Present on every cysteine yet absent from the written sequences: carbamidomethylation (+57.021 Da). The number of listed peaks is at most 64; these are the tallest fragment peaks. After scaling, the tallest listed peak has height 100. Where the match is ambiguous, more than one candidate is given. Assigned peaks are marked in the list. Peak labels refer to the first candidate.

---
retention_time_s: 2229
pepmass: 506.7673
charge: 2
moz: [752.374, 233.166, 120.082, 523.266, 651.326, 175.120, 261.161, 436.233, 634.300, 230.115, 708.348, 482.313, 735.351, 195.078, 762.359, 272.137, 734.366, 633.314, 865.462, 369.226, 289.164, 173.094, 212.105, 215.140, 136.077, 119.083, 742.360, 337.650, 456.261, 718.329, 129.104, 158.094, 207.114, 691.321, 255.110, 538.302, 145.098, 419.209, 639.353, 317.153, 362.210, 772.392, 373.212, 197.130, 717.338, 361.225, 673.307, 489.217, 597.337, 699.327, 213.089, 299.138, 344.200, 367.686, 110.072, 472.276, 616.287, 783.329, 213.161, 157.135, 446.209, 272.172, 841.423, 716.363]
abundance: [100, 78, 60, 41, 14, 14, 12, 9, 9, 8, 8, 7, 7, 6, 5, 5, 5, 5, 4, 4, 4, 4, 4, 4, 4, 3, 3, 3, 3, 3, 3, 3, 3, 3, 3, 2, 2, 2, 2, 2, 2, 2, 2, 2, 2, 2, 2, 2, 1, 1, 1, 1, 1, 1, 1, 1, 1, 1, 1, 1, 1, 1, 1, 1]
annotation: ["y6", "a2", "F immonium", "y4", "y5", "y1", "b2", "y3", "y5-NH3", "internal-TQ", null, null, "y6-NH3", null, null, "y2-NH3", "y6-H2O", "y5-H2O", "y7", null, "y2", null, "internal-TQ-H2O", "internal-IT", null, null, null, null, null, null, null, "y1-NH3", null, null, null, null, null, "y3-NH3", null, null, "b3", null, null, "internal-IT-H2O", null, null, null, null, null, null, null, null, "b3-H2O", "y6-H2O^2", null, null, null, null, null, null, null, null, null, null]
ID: FITQSFNR, probability 99%
Monoisotopic mass: 1011.5138 Da
Bonds covered: 7 of 7
Protein match: Tectonic-1 (TCTN1, Q2MV58)
Protein positions: 490-497
Precursor neutral mass: 1011.520 Da
Order not fixed by the main ion series: none

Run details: The sample originates from Homo sapiens. Fragmentation was done with HCD.